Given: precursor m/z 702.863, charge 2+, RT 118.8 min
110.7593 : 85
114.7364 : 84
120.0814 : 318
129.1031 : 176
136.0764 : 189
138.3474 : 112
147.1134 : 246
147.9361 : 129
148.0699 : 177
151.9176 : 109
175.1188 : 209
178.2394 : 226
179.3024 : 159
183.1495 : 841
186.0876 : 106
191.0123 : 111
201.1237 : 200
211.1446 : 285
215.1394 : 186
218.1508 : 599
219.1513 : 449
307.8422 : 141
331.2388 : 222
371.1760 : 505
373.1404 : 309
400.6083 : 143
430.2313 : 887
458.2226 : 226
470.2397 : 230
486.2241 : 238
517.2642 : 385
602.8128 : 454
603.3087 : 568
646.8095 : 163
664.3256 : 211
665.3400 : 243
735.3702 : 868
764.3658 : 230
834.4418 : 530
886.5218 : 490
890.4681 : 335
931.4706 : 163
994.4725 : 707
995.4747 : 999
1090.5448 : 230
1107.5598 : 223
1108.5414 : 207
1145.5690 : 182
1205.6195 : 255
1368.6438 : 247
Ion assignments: [(147.11, "y1 +K"), (218.15, "y2 +A"), (430.23, "y4 +PD"), (517.26, "y5 +S"), (664.33, "y6 +F"), (735.37, "y7 +A"), (834.44, "y8 +V"), (994.47, "y9 +C(+57.02)"), (1107.56, "y10 +L"), (602.81, "y11(2+) +P"), (201.12, "b2 +LS"), (129.10, "y1-H2O"), (371.18, "internal-PLC(+57.02)"), (120.08, "F immonium"), (603.31, "y11(2+) isotope")]
Putative peptide: LSPLC(+57.02)VAFSPDAK
ID confidence: 99%
Modified residues: carbamidomethylation on C5
Calculated mass: 1403.7119 Da
Intensity explained: 44%
Bond coverage: 10 of 12
Source protein: WD_REPEATS_REGION domain-containing protein (CELE_T02H6.1, A9D0C6)
Residues: 141-153
Order taken from the database: L1-S2, P10-D11

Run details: Species of origin: Caenorhabditis elegans. Sample conditions: material: whole body; genotype: wild type; treatment: Pseudomonas lurida MYb11; time: 12 h post L4 (young adult); medium: peptone-free medium plates. Cleaved with trypsin. Fragmentation by HCD; spectra measured on Orbitrap Fusion Lumos.